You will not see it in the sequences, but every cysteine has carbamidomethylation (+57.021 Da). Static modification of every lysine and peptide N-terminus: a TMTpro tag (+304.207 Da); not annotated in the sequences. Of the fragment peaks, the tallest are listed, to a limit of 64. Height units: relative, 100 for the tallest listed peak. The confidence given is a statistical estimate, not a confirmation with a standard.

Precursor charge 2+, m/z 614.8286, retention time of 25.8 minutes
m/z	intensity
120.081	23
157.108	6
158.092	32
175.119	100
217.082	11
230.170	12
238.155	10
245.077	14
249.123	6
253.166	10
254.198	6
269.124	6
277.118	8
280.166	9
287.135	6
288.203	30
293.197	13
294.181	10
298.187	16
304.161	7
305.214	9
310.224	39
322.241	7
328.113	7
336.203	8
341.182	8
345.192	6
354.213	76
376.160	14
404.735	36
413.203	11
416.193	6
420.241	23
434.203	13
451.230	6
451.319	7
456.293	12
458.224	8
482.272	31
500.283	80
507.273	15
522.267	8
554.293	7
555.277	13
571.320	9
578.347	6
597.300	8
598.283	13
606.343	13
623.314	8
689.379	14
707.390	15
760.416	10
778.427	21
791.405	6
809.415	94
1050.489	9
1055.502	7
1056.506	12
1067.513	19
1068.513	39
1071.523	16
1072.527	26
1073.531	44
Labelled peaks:
175.119  y1 +R
304.161  y2 +E
451.230  y3 +F
522.267  y4 +A
623.314  y5 +T
809.415  y7 +SV
420.241  b1 +D
507.273  b2 +S
606.343  b3 +V
707.390  b4 +T
778.427  b5 +A
157.108  y1-H2O
158.092  y1-NH3
287.135  y2-NH3
434.203  y3-NH3
791.405  y7-H2O
689.379  b4-H2O
760.416  b5-H2O
578.347  a3
120.081  F immonium
305.214  intact tag
Best candidate: DSVTAFER [0.99]
Explained intensity: 37%
Cleavages seen: 7 of 7
Measured neutral mass: 1227.643 Da
Residues whose order the peaks leave open: none

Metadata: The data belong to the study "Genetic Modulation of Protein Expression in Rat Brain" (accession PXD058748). The sample comes from Rattus norvegicus. Conditions of this sample: material: whole brain. Protein cleavage by trypsin. MS/MS on Orbitrap Fusion, fragmentation by HCD.